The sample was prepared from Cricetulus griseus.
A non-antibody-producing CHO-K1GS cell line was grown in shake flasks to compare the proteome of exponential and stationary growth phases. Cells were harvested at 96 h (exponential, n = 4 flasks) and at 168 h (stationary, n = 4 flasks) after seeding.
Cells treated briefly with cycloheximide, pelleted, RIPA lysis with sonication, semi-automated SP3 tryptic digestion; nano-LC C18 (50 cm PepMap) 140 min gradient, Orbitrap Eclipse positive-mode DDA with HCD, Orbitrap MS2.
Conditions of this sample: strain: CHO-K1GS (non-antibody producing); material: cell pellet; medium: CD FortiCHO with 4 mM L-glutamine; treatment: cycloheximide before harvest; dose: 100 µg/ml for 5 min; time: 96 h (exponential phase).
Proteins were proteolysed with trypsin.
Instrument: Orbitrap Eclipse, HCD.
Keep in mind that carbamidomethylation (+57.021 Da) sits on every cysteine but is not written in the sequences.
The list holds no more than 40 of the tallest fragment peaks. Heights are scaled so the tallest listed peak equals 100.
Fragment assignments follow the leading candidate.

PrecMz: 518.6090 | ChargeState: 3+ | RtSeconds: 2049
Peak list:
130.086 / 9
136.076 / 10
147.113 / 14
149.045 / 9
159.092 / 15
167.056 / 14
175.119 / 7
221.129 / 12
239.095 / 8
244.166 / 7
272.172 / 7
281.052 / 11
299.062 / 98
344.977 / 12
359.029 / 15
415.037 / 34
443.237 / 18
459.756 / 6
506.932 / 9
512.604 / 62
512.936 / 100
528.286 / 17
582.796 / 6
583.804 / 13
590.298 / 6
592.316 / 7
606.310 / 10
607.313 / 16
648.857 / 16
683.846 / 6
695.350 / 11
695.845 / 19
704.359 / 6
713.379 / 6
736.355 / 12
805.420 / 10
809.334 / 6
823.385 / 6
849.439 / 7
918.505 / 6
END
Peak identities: y1 +K (147.11); y6 (805.42); y7 +L (918.51); y7²⁺ (459.76); y8²⁺ +H (528.29); y9²⁺ +Q (592.32); y10²⁺ +I (648.86); y11²⁺ +E (713.38); b11²⁺ (704.36); y1-NH3 (130.09); y9-NH3²⁺ (583.80); b9-NH3²⁺ (582.80); b11-H2O²⁺ (695.35); b11-NH3²⁺ (695.85); prec-H2O³⁺ (512.60); prec-NH3³⁺ (512.94)
First choice: QEIQHLFREPEK
Estimated confidence: 0.99
Molecular formula: C69H108N20O21
Calculated mass: 1552.7998 Da
Precursor error: +3.5 ppm
Bond coverage: 7 of 11
Neutral mass: 1552.805 Da